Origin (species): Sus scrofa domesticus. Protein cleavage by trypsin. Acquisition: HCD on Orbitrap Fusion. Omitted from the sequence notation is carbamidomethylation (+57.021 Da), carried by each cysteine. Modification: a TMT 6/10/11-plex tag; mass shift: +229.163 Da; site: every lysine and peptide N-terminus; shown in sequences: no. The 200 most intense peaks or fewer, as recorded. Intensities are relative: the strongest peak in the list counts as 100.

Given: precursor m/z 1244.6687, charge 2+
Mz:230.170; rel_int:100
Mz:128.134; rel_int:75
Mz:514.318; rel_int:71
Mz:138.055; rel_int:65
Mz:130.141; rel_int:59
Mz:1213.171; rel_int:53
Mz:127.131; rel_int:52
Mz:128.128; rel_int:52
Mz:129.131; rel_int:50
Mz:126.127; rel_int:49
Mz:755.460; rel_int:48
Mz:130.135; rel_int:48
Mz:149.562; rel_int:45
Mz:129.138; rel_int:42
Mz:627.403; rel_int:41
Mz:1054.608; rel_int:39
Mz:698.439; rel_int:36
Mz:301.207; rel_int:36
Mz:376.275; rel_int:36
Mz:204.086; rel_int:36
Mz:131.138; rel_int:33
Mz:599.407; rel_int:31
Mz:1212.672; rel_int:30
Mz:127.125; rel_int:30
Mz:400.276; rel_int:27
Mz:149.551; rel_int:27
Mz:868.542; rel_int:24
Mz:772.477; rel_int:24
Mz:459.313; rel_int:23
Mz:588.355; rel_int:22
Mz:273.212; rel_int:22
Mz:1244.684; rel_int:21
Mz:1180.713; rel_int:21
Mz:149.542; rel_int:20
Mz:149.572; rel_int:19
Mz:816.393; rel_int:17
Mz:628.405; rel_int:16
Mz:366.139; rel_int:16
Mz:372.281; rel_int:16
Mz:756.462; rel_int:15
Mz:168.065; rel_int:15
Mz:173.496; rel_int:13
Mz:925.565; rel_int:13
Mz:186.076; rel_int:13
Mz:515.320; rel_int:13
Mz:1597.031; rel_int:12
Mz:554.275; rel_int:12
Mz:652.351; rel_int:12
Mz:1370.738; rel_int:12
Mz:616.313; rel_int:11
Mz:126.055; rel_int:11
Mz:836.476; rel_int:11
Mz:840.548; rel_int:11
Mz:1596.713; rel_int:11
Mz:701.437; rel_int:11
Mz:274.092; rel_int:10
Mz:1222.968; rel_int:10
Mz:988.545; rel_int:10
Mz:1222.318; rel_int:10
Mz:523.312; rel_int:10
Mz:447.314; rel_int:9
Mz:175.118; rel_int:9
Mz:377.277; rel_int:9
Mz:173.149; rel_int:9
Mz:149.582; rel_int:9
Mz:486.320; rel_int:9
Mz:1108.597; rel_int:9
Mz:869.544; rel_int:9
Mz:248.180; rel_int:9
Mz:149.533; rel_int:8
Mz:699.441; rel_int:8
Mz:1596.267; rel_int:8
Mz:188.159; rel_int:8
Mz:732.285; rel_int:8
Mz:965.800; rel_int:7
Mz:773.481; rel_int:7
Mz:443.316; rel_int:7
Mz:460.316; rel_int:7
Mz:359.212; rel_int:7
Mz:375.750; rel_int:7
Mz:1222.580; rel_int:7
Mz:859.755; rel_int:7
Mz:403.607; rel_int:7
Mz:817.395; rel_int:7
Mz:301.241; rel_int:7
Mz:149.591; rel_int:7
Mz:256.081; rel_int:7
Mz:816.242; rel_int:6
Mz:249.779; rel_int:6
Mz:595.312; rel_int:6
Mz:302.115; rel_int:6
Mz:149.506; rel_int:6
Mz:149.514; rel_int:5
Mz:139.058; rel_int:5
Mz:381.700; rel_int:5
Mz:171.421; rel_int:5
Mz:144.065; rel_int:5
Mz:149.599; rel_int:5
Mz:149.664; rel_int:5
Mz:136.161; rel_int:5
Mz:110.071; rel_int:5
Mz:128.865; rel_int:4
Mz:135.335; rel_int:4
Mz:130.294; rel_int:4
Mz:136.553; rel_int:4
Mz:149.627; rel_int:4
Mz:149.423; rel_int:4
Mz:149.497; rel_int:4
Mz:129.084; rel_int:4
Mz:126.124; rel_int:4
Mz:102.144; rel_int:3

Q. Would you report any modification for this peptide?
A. Yes; oxidation on M19.

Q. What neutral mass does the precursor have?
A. 2487.323 Da [(m/z − 1.00728) × 2].

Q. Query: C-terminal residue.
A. K, that is, lysine.

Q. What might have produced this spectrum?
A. AVNIAGIGEPGEVTDAIEM(+15.99)K, high, 99%

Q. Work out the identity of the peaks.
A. 126.124 [reporter] | 126.127 [reporter] | 127.125 [reporter] | 127.131 [reporter] | 128.128 [reporter] | 128.134 [reporter] | 129.131 [reporter] | 129.138 [reporter] | 130.135 [reporter] | 130.141 [reporter] | 131.138 [reporter] | 230.170 [cleaved tag] | 273.212 [a1] | 301.207 [b1] | 372.281 [a2] | 376.275 [y1] | 377.277 [y1 13C] | 400.276 [b2] | 459.313 [y2-CH4SO] | 460.316 [y2-CH4SO 13C] | 486.320 [a3] | 514.318 [b3] | 515.320 [b3 13C] | 523.312 [y2] | 588.355 [y3-CH4SO] | 599.407 [a4] | 627.403 [b4] | 628.405 [b4 13C] | 652.351 [y3] | 698.439 [b5] | 699.441 [b5 13C] | 701.437 [y4-CH4SO] | 755.460 [b6] | 756.462 [b6 13C] | 772.477 [y5-CH4SO] | 773.481 [y5-CH4SO 13C] | 836.476 [y5] | 840.548 [a7] | 868.542 [b7] | 869.544 [b7 13C] | 925.565 [b8] | 988.545 [y7-CH4SO] | 1054.608 [b9] | 1212.672 [precursor-CH4SO++] | 1213.171 [precursor-CH4SO++ 13C] | 1370.738 [y11-CH4SO]

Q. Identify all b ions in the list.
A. b1, b2, b3, b4, b5, b6, b7, b8 and b9.

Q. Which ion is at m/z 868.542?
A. m/z 868.542 is labelled b7, which refers to the first 7 residues (AVNIAGI), charge 1+.